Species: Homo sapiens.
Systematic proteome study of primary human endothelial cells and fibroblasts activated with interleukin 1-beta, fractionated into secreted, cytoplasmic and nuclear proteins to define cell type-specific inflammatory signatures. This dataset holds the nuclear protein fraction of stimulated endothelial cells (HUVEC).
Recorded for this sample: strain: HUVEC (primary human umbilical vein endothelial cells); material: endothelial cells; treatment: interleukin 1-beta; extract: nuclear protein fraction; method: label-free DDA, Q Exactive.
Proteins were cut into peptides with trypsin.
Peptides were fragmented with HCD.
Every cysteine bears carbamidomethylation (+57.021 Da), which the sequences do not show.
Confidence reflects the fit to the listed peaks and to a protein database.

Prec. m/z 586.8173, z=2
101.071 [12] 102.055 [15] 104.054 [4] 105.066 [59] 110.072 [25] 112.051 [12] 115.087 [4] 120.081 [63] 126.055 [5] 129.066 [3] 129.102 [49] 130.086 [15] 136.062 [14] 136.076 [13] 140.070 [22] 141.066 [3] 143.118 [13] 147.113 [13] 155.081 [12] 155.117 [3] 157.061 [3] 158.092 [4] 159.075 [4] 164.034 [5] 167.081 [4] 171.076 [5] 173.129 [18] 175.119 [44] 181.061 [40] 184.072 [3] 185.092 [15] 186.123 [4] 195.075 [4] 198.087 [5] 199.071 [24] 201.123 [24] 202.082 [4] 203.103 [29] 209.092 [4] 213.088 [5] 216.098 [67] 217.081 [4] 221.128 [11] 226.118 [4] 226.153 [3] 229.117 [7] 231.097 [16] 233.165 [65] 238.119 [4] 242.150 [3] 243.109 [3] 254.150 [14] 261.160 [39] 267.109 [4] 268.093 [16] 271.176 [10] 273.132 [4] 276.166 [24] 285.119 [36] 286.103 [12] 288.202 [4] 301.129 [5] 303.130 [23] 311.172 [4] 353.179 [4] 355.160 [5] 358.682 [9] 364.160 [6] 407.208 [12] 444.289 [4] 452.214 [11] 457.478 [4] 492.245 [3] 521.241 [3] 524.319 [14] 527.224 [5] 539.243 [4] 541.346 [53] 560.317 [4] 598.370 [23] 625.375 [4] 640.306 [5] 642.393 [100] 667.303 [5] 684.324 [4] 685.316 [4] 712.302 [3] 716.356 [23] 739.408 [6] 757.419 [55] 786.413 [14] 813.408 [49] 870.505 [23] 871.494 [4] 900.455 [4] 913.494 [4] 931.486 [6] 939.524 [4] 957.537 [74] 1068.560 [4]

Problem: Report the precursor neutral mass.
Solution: 1171.620 Da, found by subtracting 1.00728 from the m/z and multiplying the difference by 2.

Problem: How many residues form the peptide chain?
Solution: 11 residues.

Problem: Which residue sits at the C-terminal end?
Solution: The residue is arginine (R).

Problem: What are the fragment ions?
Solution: y1+ 175.12, y2+ 288.20, y4+ 444.29, y5+ 541.35, y5++ 271.18, y6+ 642.39, y7+ 757.42, y8+ 870.51, y9+ 957.54, b2+ 216.10, b3+ 303.13, y1-NH3+ 158.09, y5-NH3+ 524.32, y7-H2O+ 739.41, y9-H2O+ 939.52, y10-NH3+ 1068.56, b2-H2O+ 198.09, b2-NH3+ 199.07, b3-H2O+ 285.12, b3-NH3+ 286.10, int(PGV) 254.15, imm(Q) 101.07

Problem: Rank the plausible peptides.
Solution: SQSIDTPGVIR [0.99]

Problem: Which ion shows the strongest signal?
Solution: m/z 642.393: y6+, the last 6 residues (TPGVIR), charge 1+.